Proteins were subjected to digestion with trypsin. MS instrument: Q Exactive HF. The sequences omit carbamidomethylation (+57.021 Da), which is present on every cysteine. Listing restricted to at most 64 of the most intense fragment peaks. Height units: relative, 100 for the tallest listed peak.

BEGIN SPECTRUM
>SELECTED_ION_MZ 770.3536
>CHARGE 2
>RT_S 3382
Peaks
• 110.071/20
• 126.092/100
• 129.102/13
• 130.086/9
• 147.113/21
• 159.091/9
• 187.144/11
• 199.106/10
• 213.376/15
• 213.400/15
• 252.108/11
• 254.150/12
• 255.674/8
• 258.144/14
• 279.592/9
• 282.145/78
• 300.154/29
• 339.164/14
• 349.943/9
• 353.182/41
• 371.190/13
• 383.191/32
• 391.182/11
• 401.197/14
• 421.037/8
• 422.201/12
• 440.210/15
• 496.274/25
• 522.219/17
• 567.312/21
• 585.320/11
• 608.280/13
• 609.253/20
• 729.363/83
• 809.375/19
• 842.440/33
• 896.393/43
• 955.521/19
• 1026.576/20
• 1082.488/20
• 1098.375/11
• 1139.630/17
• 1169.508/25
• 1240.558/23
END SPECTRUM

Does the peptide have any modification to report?
Yes, it has acetylation on K2.

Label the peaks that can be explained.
[(147.113, "y1 +K"), (391.182, "y3 +DE"), (522.219, "y4 +M"), (609.253, "y5 +S"), (809.375, "y7 +SL"), (896.393, "y8 +S"), (1082.488, "y9 +W"), (1169.508, "y10 +S"), (1240.558, "y11 +A"), (300.154, "b2 +EK(ac)"), (371.190, "b3 +A"), (129.102, "y1-H2O"), (130.086, "y1-NH3"), (258.144, "y2-H2O"), (282.145, "b2-H2O"), (353.182, "b3-H2O"), (440.210, "b4-H2O"), (126.092, "Imm-K(ac)-NH3"), (159.091, "Imm-W")]

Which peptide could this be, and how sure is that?
EK(ac)ASWSSLSMDEK
Match confidence: 0.98
Close rivals: n/a

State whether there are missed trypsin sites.
Zero missed sites.

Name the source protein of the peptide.
Cytochrome c oxidase subunit 4 isoform 1, mitochondrial (COX4I1, P13073), residues 66 to 78.